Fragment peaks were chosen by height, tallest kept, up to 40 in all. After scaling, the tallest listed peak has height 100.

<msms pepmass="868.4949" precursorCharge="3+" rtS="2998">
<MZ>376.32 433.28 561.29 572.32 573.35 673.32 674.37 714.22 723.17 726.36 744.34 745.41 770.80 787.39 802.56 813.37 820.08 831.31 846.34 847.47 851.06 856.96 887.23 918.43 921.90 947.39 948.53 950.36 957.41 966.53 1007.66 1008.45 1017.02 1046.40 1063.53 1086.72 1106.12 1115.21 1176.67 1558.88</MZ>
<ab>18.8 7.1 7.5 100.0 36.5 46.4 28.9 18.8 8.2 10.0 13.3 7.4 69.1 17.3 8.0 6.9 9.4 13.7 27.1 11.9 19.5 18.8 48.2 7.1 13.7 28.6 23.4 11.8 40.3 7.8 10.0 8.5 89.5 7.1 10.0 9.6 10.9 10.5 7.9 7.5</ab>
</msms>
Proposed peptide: [TMT6plex]-ANSATTATPSVLTIQSSATPVK[TMT6plex] 99%
Modified residues: a TMT 6/10/11-plex tag on the N-terminus and a TMT 6/10/11-plex tag on K22
Molecular formula: C107[13C]8H197N27[15N]2O38
Calculated mass: 2602.4583 Da
Bond coverage: 10 of 21
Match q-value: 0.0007
Protein: BMP-2-inducible protein kinase (BMP2K, Q9NSY1)
Organism: Homo sapiens
Neutral mass: 2602.463 Da
Peak identities: 376.32 (y1) | 572.32 (y3) | 573.35 (y3 iso1) | 673.32 (y4) | 723.17 (b13^2) | 726.36 (y5-H2O) | 744.34 (y5) | 745.41 (y5 iso1) | 770.80 (b14-H2O^2) | 813.37 (y6-H2O) | 820.08 (y14-H2O^2) | 831.31 (y6) | 846.34 (b7) | 847.47 (b7 iso1) | 887.23 (b16^2) | 918.43 (y7) | 921.90 (b17-H2O^2 or b17-NH3^2) | 947.39 (b8) | 1007.66 (b19-H2O^2 or y18-NH3^2) | 1017.02 (b19^2) | 1046.40 (y8)

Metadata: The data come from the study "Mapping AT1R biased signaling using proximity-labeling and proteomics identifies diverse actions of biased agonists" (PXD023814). The sample derives from Homo sapiens. Conditions of this sample: material: cells (streptavidin-enriched proximity-labeled proteins); genotype: doxycycline-inducible AT1R-APEX overexpression; extract: biotin-streptavidin enrichment; method: TMT multiplexed labeling, Orbitrap. Enzyme used for proteolysis: trypsin. Fragmentation method: CID. MS2 resolution: low (0.5 m/z tolerance).